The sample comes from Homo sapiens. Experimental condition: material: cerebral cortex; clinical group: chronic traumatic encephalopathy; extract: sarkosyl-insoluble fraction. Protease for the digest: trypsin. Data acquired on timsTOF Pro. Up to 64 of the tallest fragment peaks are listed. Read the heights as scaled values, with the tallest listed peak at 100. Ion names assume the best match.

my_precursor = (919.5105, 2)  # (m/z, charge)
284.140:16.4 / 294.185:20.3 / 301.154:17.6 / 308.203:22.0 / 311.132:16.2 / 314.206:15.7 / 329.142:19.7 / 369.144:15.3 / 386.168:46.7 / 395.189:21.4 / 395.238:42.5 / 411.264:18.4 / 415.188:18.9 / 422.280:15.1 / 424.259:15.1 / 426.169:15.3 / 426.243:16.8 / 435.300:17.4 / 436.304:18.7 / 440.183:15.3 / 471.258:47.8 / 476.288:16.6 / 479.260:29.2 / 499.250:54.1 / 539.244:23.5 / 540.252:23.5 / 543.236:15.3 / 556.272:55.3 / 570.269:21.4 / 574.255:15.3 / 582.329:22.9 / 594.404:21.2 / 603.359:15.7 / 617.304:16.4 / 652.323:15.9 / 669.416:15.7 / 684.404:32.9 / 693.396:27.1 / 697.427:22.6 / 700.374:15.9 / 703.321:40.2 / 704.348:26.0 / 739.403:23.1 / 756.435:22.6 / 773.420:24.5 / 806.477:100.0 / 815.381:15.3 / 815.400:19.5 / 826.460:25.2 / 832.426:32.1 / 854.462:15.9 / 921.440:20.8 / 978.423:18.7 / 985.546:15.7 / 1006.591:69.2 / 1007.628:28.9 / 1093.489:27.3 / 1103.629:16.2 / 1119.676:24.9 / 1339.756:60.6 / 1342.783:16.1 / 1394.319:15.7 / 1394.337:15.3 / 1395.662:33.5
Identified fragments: 294.19: y2+, 693.40: y6+, 806.48: y7+, 1006.59: y9+, 1119.68: y10+, 1339.76: y12+, 329.14: b3+, 386.17: b4+, 499.25: b5+, 556.27: b6+, 832.43: b8+, 311.13: b3-H2O+, 369.14: b4-NH3+, 539.24: b6-NH3+, 815.40: b8-NH3+, 301.15: a3+, 471.26: a5+, 314.21: int LSL
Peptide: DNVGLGYLSLLQVATFK
ID confidence: high, 98%
Error: +4.3 ppm
Bonds covered: 9 of 16
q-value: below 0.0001
Measured neutral mass: 1837.006 Da
Cleavage: one end was not made by the enzyme
Order taken from the database: D1-V3, S9-L10, Q12-T15, F16-K17